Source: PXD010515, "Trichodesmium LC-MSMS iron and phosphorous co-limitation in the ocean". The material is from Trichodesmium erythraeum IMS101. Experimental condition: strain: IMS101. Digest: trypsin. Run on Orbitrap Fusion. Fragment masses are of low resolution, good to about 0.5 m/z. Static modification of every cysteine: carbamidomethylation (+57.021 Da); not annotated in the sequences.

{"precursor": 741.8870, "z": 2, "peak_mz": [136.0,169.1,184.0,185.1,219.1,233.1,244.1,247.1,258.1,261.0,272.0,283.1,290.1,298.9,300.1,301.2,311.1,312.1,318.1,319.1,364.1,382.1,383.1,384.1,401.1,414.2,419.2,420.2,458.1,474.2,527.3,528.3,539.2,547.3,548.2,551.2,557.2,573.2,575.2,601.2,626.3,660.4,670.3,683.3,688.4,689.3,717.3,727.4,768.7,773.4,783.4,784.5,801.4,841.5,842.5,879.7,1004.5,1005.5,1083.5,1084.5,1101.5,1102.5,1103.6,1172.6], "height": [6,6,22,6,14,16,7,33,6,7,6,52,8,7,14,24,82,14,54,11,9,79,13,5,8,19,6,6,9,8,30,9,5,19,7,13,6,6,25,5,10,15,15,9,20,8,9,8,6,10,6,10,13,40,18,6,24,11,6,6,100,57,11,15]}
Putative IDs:
1. M[Oxidation]YAPYGTGVLIGPK (0.99)
Mods: oxidation on M1; Molecular formula: C69H107N15O19S; Precursor error: +0.4 ppm; Share of listed intensity explained: 58%; Protein: Aminotransferase, class V (Tery_0201, Q119Y4); Order taken from the database: M1-Y2, P13-K14
Fragment annotation:
- y2, 244.1
- y3, 301.2
- y4, 414.2
- y5, 527.3
- y6, 626.3
- y7, 683.3
- y8, 784.5
- y9, 841.5
- y10, 1004.5
- y11, 1101.5
- y11^2, 551.2
- y12, 1172.6
- b2, 311.1
- b3, 382.1
- y11-H2O, 1083.5
- b3-H2O, 364.1
- a2, 283.1
- Y immonium, 136.0
- b3 13C, 383.1
- y5 13C, 528.3
- y9 13C, 842.5
- y10 13C, 1005.5
- y11 13C, 1102.5